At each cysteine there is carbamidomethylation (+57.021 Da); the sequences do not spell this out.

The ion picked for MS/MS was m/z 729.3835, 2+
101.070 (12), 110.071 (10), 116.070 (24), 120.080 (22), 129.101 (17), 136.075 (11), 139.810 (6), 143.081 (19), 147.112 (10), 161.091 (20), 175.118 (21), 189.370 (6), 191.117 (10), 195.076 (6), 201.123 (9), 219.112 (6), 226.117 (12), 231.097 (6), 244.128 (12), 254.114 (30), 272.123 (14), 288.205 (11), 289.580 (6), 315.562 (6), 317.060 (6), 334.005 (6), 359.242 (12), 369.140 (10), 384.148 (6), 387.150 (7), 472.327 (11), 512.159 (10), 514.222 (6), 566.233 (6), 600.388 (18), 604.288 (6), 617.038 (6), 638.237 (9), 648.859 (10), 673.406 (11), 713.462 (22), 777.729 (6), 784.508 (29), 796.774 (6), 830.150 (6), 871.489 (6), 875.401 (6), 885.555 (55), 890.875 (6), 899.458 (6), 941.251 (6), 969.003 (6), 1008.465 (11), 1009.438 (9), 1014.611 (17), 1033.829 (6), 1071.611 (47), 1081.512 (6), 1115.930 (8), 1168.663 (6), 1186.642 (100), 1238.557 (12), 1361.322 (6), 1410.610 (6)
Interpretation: (ac)-TQDGETALQLAIR, probability 99%
Modified residues: acetylation on the N-terminus | Chemical formula: C61H104N18O23 | Monoisotopic mass: 1456.7522 Da | Precursor mass error: +0.2 ppm | Explained intensity: 57% | Backbone bonds with an ion: 11 of 12 | Source protein: Rabankyrin-5 (ANKFY1, Q9P2R3)
Marked peaks: y1+ (175.118), y2+ (288.205), y3+ (359.242), y4+ (472.327), y5+ (600.388), y6+ (713.462), y7+ (784.508), y8+ (885.555), y9+ (1014.611), y10+ (1071.611), y11+ (1186.642), b2+ (272.123), b3+ (387.150), y12-H2O++ (648.859), b2-H2O+ (254.114), b3-H2O+ (369.140), b10-H2O+ (1081.512), a1+ (116.070), a2+ (244.128), int. ET (231.097), imm(Q) (101.070)

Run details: Sample source (organism): Homo sapiens. Cleavage enzyme: trypsin. Peptide fragmentation: HCD.